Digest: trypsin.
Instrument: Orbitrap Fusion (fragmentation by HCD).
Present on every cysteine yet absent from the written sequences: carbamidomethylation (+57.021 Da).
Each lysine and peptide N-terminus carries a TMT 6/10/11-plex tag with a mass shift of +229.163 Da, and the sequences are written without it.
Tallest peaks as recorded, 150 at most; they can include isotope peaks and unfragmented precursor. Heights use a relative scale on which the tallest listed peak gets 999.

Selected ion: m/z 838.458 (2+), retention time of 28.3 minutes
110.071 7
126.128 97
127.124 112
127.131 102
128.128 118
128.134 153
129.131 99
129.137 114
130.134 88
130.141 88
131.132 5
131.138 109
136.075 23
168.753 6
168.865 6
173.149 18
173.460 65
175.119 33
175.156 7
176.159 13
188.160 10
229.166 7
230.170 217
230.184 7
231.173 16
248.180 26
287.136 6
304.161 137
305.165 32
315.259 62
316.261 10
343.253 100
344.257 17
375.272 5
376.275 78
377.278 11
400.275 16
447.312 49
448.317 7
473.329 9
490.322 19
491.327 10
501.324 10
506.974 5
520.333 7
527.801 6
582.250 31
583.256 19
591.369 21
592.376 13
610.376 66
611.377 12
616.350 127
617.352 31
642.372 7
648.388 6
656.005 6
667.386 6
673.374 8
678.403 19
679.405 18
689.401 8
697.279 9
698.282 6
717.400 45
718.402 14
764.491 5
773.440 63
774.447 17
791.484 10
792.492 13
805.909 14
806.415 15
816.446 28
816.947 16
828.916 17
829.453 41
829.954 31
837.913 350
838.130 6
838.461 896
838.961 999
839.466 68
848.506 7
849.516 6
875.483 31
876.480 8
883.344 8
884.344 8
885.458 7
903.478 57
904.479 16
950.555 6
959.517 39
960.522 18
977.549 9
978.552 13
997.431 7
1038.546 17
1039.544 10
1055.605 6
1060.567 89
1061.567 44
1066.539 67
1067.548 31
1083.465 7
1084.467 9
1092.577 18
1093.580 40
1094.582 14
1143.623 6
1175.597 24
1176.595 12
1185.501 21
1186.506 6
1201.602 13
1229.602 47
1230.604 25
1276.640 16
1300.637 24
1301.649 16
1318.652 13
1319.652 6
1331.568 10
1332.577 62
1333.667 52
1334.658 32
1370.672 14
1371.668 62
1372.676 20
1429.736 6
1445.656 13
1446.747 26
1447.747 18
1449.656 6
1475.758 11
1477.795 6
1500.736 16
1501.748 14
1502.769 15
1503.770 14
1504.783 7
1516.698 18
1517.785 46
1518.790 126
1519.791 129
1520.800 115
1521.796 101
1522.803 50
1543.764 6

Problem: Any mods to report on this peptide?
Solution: Negative.

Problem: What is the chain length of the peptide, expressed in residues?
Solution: 10 residues in total.

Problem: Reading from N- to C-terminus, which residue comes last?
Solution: Lysine, K.

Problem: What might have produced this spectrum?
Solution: LGTDTWYYAK
Confidence: very strong
Alternative assignments: none found

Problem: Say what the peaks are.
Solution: 376.275 -> y1; 447.312 -> y2; 610.376 -> y3; 773.440 -> y4; 959.517 -> y5; 1060.567 -> y6; 1175.597 -> y7; 1276.640 -> y8; 1333.667 -> y9; 343.253 -> b1; 400.275 -> b2; 501.324 -> b3; 616.350 -> b4; 717.400 -> b5; 903.478 -> b6; 1066.539 -> b7; 1229.602 -> b8; 1300.637 -> b9; 885.458 -> b6-H2O; 315.259 -> a1; 473.329 -> a3; 689.401 -> a5; 875.483 -> a6; 1038.546 -> a7; 1201.602 -> a8; 829.453 -> p-H2O^2; 838.461 -> p^2; 136.075 -> immonium Y; 230.170 -> whole tag; 126.128 -> reporter; 127.124 -> reporter; 127.131 -> reporter; 128.128 -> reporter; 128.134 -> reporter; 129.131 -> reporter; 129.137 -> reporter; 130.134 -> reporter; 130.141 -> reporter; 131.132 -> reporter; 131.138 -> reporter; 231.173 -> whole tag 13C; 316.261 -> a1 13C; 344.257 -> b1 13C; 377.278 -> y1 13C; 448.317 -> y2 13C; 611.377 -> y3 13C; 617.352 -> b4 13C; 718.402 -> b5 13C; 774.447 -> y4 13C; 829.954 -> p-H2O^2 13C; 838.961 -> p^2 13C; 839.466 -> p^2 13C2; 876.480 -> a6 13C; 904.479 -> b6 13C; 960.522 -> y5 13C; 1039.544 -> a7 13C; 1061.567 -> y6 13C; 1067.548 -> b7 13C; 1176.595 -> y7 13C; 1230.604 -> b8 13C; 1301.649 -> b9 13C

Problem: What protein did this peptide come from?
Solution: Intraflagellar transport protein 70B (IFT70B, Q8N4P2), residues 578 to 587; number of other genes with the same peptide: 1.